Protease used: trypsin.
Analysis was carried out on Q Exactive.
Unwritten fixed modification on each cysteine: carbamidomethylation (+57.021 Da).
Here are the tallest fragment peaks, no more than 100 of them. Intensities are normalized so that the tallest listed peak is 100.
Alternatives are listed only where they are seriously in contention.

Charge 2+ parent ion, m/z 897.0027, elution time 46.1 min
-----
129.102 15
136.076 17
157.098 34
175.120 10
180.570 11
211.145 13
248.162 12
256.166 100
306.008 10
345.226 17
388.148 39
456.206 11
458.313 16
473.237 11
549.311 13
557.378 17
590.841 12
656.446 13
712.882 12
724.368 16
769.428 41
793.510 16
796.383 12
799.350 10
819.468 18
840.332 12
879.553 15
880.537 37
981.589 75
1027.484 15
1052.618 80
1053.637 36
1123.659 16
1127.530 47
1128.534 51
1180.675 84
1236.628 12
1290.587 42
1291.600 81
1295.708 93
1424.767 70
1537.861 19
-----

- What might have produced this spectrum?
  GVVLEDGAATSHVVIVAR
How sure: very high, 99%

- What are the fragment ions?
  y1 = 175.12; y3 = 345.23; y4 = 458.31; y5 = 557.38; y6 = 656.45; y7 = 793.51; y8 = 880.54; y9 = 981.59; y10 = 1052.62; y11 = 1123.66; y12 = 1180.68; y12^2 = 590.84; y13 = 1295.71; y14 = 1424.77; y14^2 = 712.88; y15 = 1537.86; y15^2 = 769.43; b2 = 157.10; b3 = 256.17; b13 = 1236.63; a2 = 129.10

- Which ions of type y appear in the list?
  y1, y3, y4, y5, y6, y7, y8, y9, y10, y11, y12, y13, y14 and y15.